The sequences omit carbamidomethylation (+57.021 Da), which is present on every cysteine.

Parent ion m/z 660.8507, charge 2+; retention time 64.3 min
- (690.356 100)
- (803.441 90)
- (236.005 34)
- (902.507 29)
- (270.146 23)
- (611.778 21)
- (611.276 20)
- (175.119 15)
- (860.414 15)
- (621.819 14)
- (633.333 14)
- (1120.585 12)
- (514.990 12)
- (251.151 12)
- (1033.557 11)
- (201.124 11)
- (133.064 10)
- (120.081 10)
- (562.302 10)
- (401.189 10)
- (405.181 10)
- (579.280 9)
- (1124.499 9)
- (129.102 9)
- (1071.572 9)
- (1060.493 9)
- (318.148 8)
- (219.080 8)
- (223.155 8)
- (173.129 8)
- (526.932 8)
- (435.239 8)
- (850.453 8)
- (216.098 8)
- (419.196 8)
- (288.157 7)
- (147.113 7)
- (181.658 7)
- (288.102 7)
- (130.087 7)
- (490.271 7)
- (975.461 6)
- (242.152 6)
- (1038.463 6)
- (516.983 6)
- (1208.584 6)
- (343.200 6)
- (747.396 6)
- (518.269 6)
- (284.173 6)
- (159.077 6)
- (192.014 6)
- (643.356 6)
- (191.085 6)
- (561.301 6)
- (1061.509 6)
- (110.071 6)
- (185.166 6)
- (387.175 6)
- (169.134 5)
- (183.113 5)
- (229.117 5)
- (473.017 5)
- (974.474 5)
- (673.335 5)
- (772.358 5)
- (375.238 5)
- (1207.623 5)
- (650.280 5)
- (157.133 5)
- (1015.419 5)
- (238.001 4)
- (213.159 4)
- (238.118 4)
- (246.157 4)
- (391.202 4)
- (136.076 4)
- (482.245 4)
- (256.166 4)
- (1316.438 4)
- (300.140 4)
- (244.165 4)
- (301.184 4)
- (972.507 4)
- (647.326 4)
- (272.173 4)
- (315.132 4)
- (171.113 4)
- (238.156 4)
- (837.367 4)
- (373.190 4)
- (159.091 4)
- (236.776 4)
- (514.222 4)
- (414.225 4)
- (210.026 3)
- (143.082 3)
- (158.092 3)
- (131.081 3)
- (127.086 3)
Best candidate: LSSMVLGANSSVR
Match probability: 99%
Modified residues: none
Theoretical neutral mass: 1319.6867 Da
Precursor mass error: +0.1 ppm
Explained intensity: 48%
Bond coverage: 9 of 12
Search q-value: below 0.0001
From protein: Putative diacyglycerol O-acyltransferase Rv2285 (Rv2285, P9WKB5)
Location: 199-211
Stretches of unproven order: N9-V12
Marked peaks:
y1 +R: 175.119
y5: 562.302
y6 +A: 633.333
y7 +G: 690.356
y8 +L: 803.441
y9 +V: 902.507
y10 +M: 1033.557
y11 +S: 1120.585
y12 +S: 1207.623
b2 +LS: 201.124
b3 +S: 288.157
b4 +M: 419.196
b5 +V: 518.269
y1-NH3: 158.092
y7-NH3: 673.335
b2-H2O: 183.113
b3-H2O: 270.146
b4-H2O: 401.189
a2: 173.129
a4: 391.202
a5: 490.271
int LG: 171.113
int VL-CO: 185.166
int SM-CO: 191.085
int VL: 213.159
int SM: 219.080
int LGA: 242.152
int SMV-H2O: 300.140
int SMV: 318.148
int SSMV: 405.181

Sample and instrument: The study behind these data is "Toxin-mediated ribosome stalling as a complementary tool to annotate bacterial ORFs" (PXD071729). Source species: Mycobacterium tuberculosis H37Rv. Digestion protease: trypsin. Instrument = Orbitrap Eclipse.